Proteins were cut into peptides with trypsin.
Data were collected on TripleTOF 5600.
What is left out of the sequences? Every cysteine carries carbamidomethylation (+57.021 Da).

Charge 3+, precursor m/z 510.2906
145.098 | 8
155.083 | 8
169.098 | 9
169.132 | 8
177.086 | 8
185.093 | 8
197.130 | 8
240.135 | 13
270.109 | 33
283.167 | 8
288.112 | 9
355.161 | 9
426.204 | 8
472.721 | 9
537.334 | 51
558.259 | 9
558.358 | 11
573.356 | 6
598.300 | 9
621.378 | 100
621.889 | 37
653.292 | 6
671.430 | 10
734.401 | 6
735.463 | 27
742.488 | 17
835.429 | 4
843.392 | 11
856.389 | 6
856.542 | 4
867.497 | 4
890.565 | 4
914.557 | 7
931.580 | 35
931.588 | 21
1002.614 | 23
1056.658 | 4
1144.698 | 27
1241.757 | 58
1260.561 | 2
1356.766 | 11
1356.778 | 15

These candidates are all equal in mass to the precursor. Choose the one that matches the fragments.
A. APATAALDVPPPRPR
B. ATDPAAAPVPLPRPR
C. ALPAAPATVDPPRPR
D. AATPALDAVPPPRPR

It is B, ATDPAAAPVPLPRPR.

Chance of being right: 0.99
Marked peaks: {"735.463": "y6", "931.580": "y8", "1002.614": "y9", "537.334": "y10++", "1144.698": "y11", "1241.757": "y12", "621.378": "y12++", "1356.778": "y13", "914.557": "y8-NH3", "155.083": "b2-H2O", "270.109": "b3-H2O", "145.098": "a2", "169.098": "PA internal", "169.132": "PV-CO internal", "197.130": "PV internal", "240.135": "PAA internal", "355.161": "DPAA internal"}